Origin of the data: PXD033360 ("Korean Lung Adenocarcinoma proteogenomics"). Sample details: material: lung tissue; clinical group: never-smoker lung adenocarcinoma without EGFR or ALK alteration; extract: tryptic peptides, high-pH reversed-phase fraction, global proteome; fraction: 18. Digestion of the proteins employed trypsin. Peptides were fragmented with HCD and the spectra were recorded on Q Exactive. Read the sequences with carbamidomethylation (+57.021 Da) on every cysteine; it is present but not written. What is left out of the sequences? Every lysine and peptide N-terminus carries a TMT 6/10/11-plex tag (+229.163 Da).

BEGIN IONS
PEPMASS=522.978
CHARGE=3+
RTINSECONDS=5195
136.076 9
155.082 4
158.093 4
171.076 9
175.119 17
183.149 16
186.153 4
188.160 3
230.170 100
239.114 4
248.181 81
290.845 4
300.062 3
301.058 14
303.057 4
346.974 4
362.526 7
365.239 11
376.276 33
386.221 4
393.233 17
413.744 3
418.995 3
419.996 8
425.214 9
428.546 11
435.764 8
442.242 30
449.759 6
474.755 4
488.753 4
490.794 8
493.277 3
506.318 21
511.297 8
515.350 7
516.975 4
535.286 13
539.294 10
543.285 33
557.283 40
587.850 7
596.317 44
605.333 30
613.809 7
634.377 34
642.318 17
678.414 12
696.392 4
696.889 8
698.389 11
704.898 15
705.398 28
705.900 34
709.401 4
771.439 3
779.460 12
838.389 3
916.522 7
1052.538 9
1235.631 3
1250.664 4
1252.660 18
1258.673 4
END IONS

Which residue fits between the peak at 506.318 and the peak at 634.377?
That is a gap of 128.059, so it matches glutamine (Q) (residue mass 128.059).

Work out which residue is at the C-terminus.
Lysine, K.

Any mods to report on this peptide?
No.

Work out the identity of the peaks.
y1 +K = 376.276 | y7²⁺ = 587.850 | b1 +Y = 393.233 | b2 +I = 506.318 | b3 +Q = 634.377 | b4 +H = 771.439 | b4²⁺ = 386.221 | y2-NH3 = 515.350 | y3-NH3 = 678.414 | y4-NH3 = 779.460 | y5-NH3 = 916.522 | a1 = 365.239 | p-H2O³⁺ = 516.975 | imm. Y = 136.076 | whole tag = 230.170

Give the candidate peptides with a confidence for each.
YIQHTYRK
Certainty: very high, 98%
Next best: none

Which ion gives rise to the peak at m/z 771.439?
Ion b4 is the peak at m/z 771.439: the first 4 residues (YIQH), charge 1+.